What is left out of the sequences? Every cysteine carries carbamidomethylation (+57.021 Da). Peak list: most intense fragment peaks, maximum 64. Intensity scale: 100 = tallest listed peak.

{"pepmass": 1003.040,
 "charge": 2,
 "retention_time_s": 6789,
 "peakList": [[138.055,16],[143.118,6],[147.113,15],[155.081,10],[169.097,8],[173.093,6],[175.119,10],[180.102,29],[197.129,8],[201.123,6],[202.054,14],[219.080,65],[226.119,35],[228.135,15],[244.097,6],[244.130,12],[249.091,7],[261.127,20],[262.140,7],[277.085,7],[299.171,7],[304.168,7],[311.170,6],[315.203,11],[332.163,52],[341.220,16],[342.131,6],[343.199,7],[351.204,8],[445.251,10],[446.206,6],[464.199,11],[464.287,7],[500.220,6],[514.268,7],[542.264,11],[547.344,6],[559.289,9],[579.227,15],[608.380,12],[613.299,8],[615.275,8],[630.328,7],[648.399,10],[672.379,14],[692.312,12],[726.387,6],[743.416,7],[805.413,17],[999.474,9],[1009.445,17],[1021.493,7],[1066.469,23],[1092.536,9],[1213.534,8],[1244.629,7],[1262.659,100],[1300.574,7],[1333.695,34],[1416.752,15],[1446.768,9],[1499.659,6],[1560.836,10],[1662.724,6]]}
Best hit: AM(+15.99)ILNLAPSASSNATTTVVK
Est. probability: 90%
Calculated mass: 2004.0561 Da
Bond coverage: 9 of 19
Source protein: Cullin-associated NEDD8-dissociated protein 1 (cand-1, G5ED41)
Protein positions: 112-131
Interpreted peaks:
y1: 147.113
y5: 547.344
y6: 648.399
y13: 1262.659
y14: 1333.695
y15: 1446.768
y16: 1560.836
b2: 219.080
b3: 332.163
b4: 445.251
b5: 559.289
b6: 672.379
b7: 743.416
y13-H2O: 1244.629
b2-CH4SO: 155.081
b5-NH3: 542.264
b6-CH4SO: 608.380
b7-NH3: 726.387
a3: 304.168
internal AP: 169.097
internal AT: 173.093
internal TV: 201.123
internal LN: 228.135
internal M(+15.99)I: 261.127
internal NLA: 299.171
internal ILN: 341.220

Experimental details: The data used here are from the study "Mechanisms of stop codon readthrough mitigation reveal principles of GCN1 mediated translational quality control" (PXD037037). The study covers Caenorhabditis elegans and Homo sapiens. Proteins were digested with trypsin. Acquisition details: instrument Q Exactive HF, fragmentation HCD.